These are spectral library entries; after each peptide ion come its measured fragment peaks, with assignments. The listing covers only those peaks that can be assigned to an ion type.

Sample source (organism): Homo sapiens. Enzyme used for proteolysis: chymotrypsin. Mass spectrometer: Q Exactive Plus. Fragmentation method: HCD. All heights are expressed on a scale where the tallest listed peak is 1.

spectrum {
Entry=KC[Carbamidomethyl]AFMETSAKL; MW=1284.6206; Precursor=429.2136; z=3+
1. 102.055:0.50 Imm-E
2. 104.053:1.00 Imm-M
3. 120.081:0.72 Imm-F
4. 132.102:0.78 y1+
5. 201.123:0.13 y4-NH3++
6. 243.170:0.09 y2-NH3+
7. 260.197:0.49 y2+
8. 269.160:0.09 int(SAK-H2O)
9. 272.106:0.07 b2-NH3+
10. 287.171:0.09 int(SAK)
11. 289.132:0.08 b2+
12. 331.233:0.25 y3+
13. 343.143:0.08 b3-NH3+
14. 360.169:0.18 b3+
15. 379.143:0.46 int(C[Carbamidomethyl]AF)
16. 418.265:0.41 y4+
17. 479.241:0.15 a4+
18. 490.209:0.17 b4-NH3+
19. 507.237:0.90 b4+
20. 519.313:0.45 y5+
21. 610.283:0.07 a5+
22. 630.344:0.26 y6-H2O+
23. 638.278:0.39 b5+
24. 648.359:0.19 y6+
25. 767.315:0.08 b6+
}
Est. probability: 99%

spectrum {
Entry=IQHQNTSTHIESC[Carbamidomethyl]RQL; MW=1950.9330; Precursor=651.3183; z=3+
1. 101.071:0.07 Imm-Q
2. 110.072:0.97 Imm-H
3. 224.139:0.07 b2-H2O+
4. 225.123:0.14 b2-NH3+
5. 242.149:0.36 b2+
6. 379.208:0.18 b3+
7. 521.756:0.23 y8++
8. 524.250:0.32 b9++
9. 570.935:1.00 y14+++
10. 580.793:0.16 b10++
11. 645.314:0.18 b11++
12. 663.320:0.38 y5+
13. 666.321:0.13 y11++
14. 723.335:0.37 y12++
15. 778.362:0.15 y13-H2O++
16. 778.866:0.26 y13-H2O++ isotope
17. 787.367:0.16 y13++
18. 787.872:0.17 y13++ isotope
19. 792.364:0.87 y6+
20. 855.902:0.84 y14++
21. 892.424:0.07 b8-H2O+
22. 905.444:0.52 y7+
23. 910.442:0.08 b8+
}
Est. probability: 99%

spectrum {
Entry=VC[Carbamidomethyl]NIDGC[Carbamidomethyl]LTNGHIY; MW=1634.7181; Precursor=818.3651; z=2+
1. 110.072:0.19 Imm-H
2. 133.043:0.12 Imm-C(cam)
3. 136.076:0.12 Imm-Y
4. 182.081:0.11 y1+
5. 232.112:0.22 a2+
6. 260.106:1.00 b2+
7. 273.119:0.13 int(TNG)
8. 295.165:0.06 y2+
9. 308.172:0.06 int(GHI)
10. 309.130:0.07 int(NGH)
11. 374.149:0.58 b3+
12. 386.204:0.20 int(LTNG)
13. 388.165:0.14 int(C[Carbamidomethyl]NI)
14. 410.178:0.09 int(TNGH)
15. 422.213:0.08 int(NGHI)
16. 432.226:0.12 y3+
17. 459.240:0.18 a4+
18. 487.232:0.14 b4+
19. 489.246:0.12 y4+
20. 503.192:0.08 int(C[Carbamidomethyl]NID)
21. 603.288:0.16 y5+
22. 704.338:0.23 y6+
23. 977.446:0.09 y8+
24. 1034.473:0.36 y9+
25. 1131.479:0.06 y10-H2O+
26. 1132.474:0.10 y10-NH3+
27. 1149.499:0.56 y10+
28. 1262.585:0.17 y11+
29. 1359.609:0.07 y12-NH3+
30. 1376.630:0.26 y12+
}
Est. probability: 99%

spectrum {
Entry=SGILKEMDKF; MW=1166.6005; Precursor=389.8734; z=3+
1. 101.108:0.03 Imm-K
2. 102.055:0.03 Imm-E
3. 104.053:0.06 Imm-M
4. 117.066:0.62 a2+
5. 120.081:1.00 Imm-F
6. 143.118:0.86 int(GI-CO)
7. 145.061:0.47 b2+
8. 166.086:0.57 y1+
9. 171.113:0.28 int(GI)
10. 199.180:0.29 int(IL-CO)
11. 227.176:0.08 int(IL)
12. 230.150:0.04 a3+
13. 240.134:0.10 b3-H2O+
14. 242.186:0.33 int(LK)
15. 244.129:0.35 int(DK)
16. 258.145:0.17 b3+
17. 277.154:0.05 y2-NH3+
18. 284.197:0.04 int(GIL)
19. 294.181:0.31 y2+
20. 353.219:0.04 b4-H2O+
21. 358.107:0.07 int(EMD-H2O)
22. 371.228:0.13 b4+
23. 375.169:0.06 int(MDK)
24. 376.116:0.04 int(EMD)
25. 399.196:0.34 y6++
26. 409.208:0.20 y3+
27. 446.733:0.06 y7-H2O++
28. 447.229:0.04 y7-NH3++
29. 455.738:0.47 y7++
30. 484.312:0.03 int(ILKE)
31. 504.212:0.29 int(KEMD)
32. 512.281:0.11 y8++
33. 531.784:0.04 y9-H2O++
34. 532.283:0.06 y9-NH3++
35. 540.249:0.18 y4+
36. 540.791:0.25 y9++
37. 628.366:0.03 b6+
38. 651.280:0.23 y5-H2O+
39. 669.291:0.45 y5+
40. 779.373:0.04 y6-H2O+
41. 780.362:0.03 y6-NH3+
42. 797.386:0.45 y6+
43. 910.470:0.26 y7+
}
Est. probability: 99%

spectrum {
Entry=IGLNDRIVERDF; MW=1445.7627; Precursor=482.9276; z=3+
1. 120.081:0.09 Imm-F
2. 143.118:0.06 a2+
3. 166.086:0.06 y1+
4. 171.112:0.04 b2+
5. 281.114:0.01 y2+
6. 437.213:0.02 y3+
7. 467.758:0.07 y7++
8. 525.271:0.01 y8++
9. 566.254:0.02 y4+
10. 573.778:0.01 y9-NH3++
11. 582.292:0.12 y9++
12. 638.835:0.16 y10++
13. 658.835:0.03 y11-NH3++
14. 665.321:0.02 y5+
15. 667.345:1.00 y11++
16. 778.405:0.02 y6+
}
Est. probability: 99%